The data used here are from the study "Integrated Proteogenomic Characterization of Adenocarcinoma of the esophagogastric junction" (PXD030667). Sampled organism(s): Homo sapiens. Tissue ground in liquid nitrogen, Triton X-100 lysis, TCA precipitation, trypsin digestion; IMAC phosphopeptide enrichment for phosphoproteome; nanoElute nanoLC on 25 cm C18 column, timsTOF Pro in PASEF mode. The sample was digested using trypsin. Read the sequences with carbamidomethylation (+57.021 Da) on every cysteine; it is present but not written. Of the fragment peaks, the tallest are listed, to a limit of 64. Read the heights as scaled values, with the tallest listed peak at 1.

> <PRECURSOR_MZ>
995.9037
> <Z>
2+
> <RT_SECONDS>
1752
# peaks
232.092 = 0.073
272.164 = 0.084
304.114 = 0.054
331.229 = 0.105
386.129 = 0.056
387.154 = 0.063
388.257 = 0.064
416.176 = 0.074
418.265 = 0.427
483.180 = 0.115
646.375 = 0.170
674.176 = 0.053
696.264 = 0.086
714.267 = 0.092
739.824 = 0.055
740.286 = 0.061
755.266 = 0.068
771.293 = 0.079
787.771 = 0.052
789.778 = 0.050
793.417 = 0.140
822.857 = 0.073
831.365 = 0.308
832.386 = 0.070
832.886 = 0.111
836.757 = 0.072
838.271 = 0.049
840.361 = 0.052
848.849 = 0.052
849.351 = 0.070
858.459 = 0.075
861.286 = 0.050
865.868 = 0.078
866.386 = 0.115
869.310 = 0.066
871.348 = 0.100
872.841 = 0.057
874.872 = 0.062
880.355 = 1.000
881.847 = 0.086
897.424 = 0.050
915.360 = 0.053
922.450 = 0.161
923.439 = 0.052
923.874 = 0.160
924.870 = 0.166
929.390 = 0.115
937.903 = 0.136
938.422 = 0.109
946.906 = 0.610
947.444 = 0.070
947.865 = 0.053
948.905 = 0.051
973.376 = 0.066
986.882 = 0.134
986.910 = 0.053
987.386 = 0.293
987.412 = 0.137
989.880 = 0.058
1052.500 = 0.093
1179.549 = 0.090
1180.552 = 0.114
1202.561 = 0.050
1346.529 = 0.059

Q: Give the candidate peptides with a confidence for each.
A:
#1 SGSPSDNS(+79.97)GAEEM(+15.99)EVSLAK (98%)

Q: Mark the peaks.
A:
| m/z | ion |
|---|---|
| 331.229 | y3 |
| 418.265 | y4 |
| 646.375 | y6 |
| 793.417 | y7 |
| 922.450 | y8 |
| 1179.549 | y11 |
| 880.355 | y16^2+ |
| 923.874 | y17^2+ |
| 232.092 | b3 |
| 416.176 | b5 |
| 858.459 | y8-CH4SO |
| 831.365 | y16-H3PO4^2+ |
| 871.348 | y16-H2O^2+ |
| 874.872 | y17-H3PO4^2+ |
| 915.360 | y17-NH3^2+ |
| 714.267 | b8-H3PO4 |
| 771.293 | b9-H3PO4 |
| 946.906 | precursor-H3PO4^2+ |
| 986.882 | precursor-H2O^2+ |
| 987.386 | precursor-NH3^2+ |
| 1180.552 | y11 isotope |